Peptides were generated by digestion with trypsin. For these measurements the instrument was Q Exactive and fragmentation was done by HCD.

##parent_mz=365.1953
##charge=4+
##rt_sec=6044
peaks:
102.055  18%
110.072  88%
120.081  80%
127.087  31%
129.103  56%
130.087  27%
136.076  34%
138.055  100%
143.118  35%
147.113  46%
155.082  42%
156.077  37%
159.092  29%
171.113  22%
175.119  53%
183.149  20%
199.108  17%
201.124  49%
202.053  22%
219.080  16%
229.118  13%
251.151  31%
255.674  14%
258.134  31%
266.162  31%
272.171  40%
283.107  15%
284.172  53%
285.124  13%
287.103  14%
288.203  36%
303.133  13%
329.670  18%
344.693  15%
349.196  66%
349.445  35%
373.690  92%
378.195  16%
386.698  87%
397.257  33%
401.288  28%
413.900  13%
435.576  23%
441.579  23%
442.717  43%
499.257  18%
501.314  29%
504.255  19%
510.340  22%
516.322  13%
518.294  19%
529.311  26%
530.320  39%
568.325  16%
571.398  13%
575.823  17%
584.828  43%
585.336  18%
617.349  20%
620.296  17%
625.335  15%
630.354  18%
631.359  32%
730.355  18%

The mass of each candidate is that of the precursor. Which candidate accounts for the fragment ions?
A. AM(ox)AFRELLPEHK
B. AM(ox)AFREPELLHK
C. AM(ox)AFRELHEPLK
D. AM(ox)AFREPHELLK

Result: B, AM(ox)AFREPELLHK.

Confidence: 0.99
Marked peaks:
147.113  y1 +K
284.172  y2 +H
397.257  y3 +L
510.340  y4 +L
255.674  y4(2+)
584.828  y9(2+)
413.900  y10(3+) +A
219.080  b2 +AM(ox)
129.103  y1-H2O
130.087  y1-NH3
266.162  y2-H2O
575.823  y9-H2O(2+)
155.082  b2-CH4SO
349.196  p-CH4SO(4+)
504.255  int AFRE
102.055  imm E
110.072  imm H
120.081  imm F
349.445  p-CH4SO(4+) iso1